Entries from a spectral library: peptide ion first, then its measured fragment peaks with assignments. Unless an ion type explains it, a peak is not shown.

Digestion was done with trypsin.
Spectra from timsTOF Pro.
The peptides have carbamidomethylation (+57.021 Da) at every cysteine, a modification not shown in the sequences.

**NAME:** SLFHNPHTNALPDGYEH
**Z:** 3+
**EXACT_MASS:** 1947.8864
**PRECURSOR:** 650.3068
#peak_mz;Abundance;label
1948.899;999;precursor
717.291;538;y6
1119.535;246;b10
1048.496;200;b9
616.819;136;b11++
1748.787;101;y15
599.298;100;b5
524.751;88;b9++
562.214;87;int. PDGYE
830.377;70;y7
485.255;64;b4
583.598;63;y15+++
1253.560;60;y11
467.734;55;b8++
620.233;50;y5
551.775;37;b10-H2O++ M+1
675.812;35;y12++
676.316;35;y12++ M+1
551.270;34;b10-H2O++
1015.454;34;y9
$$$$
Reliability: very high

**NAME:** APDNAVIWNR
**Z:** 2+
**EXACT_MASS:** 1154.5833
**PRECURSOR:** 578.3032
#peak_mz;Abundance;label
687.396;999;y5
588.328;928;y4
987.507;724;y8
1084.560;486;y9
872.478;460;y7
475.243;424;y3
758.435;385;y6
398.169;311;b4
1155.599;192;precursor
327.131;161;int. PDN
534.272;145;y9-NH3++
469.209;144;b5
970.478;117;y8-NH3
381.143;117;b4-NH3
289.167;86;y2
458.216;82;y3-NH3
452.180;80;b5-NH3
540.279;77;a6
370.176;77;a4
533.774;75;y9-H2O++
568.272;73;b6
284.130;50;b3
301.117;47;int. DNA
569.785;47;precursor-NH3++
$$$$
Reliability: very high